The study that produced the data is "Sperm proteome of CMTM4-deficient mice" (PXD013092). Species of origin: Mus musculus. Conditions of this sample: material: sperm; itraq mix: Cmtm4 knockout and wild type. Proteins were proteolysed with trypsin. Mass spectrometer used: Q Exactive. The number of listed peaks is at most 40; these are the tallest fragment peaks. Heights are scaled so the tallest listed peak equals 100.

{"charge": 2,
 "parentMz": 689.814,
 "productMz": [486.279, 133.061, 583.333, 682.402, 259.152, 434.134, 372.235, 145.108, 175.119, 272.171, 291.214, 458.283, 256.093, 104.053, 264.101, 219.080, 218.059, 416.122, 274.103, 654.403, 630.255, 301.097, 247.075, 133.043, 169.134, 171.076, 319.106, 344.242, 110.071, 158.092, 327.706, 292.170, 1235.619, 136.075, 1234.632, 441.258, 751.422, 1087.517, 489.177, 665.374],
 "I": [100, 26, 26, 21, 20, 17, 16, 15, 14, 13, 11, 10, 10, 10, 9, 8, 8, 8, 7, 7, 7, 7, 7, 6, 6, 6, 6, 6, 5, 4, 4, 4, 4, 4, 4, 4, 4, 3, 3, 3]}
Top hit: [+144.1021]-NLNPVC[+57.0215]GTDMN
Estimated probability: 99%
Modified residues: an iTRAQ 4-plex tag on the N-terminus and carbamidomethylation on C6
Theoretical neutral mass: 1377.6139 Da
Bond coverage: 7 of 10
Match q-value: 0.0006
Protein: Serine protease inhibitor Kazal-type 2 (Spink2, Q8BMY7)
Residues: 49-59
Precursor neutral mass: 1377.613 Da
Peptide ends: one end was not made by the enzyme
Stretches of unproven order: C6-D9
Matched peaks:
- immonium M, 104.053
- immonium C(cam), 133.043
- y1, 133.061
- tag ion, 145.108
- int(C[+57.0215]G), 218.059
- y2-NH3, 247.075
- int(GTD-H2O), 256.093
- b1, 259.152
- y2, 264.101
- int(GTD), 274.103
- int(C[+57.0215]GT-H2O), 301.097
- int(C[+57.0215]GT), 319.106
- a2, 344.242
- b2, 372.235
- int(C[+57.0215]GTD), 434.134
- a3, 458.283
- b3, 486.279
- b4, 583.333
- int(PVC[+57.0215]GTD), 630.255
- a5, 654.403
- b5-NH3, 665.374
- b5, 682.402